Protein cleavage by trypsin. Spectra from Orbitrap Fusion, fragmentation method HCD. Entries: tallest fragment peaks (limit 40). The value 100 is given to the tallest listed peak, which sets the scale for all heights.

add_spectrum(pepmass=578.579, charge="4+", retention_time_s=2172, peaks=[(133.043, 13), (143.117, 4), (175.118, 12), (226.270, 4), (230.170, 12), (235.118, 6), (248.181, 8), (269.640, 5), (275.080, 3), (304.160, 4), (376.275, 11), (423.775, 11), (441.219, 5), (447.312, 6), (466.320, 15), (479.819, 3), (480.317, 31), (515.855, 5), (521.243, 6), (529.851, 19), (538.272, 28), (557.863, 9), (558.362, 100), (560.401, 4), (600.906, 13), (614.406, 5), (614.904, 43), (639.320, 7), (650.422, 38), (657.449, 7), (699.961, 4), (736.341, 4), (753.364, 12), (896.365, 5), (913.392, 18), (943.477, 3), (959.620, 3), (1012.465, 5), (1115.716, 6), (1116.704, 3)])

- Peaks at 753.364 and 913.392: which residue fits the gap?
  Measured gap 160.028 versus residue mass 160.031: a match to cysteine (C) with carbamidomethylation.

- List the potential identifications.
  1. [TMT6plex]-K[TMT6plex]TTGLVGLAVC[Carbamidomethyl]NTPHER, 0.99

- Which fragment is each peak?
  133.043 immonium C(cam) | 175.118 y1 | 230.170 cleaved tag | 235.118 internal PH | 269.640 y4(2+) | 275.080 internal C[Carbamidomethyl]N | 304.160 y2 | 423.775 b4(2+) | 441.219 y3 | 480.317 b5(2+) | 521.243 y4-17 | 529.851 b6(2+) | 538.272 y4 | 558.362 b7(2+) | 614.904 b8(2+) | 639.320 y5 | 650.422 b9(2+) | 699.961 b10(2+) | 736.341 y6-17 | 753.364 y6 | 896.365 y7-17 | 913.392 y7 | 959.620 b5 | 1012.465 y8 | 1115.716 b7

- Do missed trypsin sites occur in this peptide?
  1 in total, after K1.

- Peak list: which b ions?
  b4, b5, b6, b7, b8, b9 and b10.

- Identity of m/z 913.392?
  For m/z 913.392, the assignment is y7: the last 7 residues (CNTPHER), charge 1+.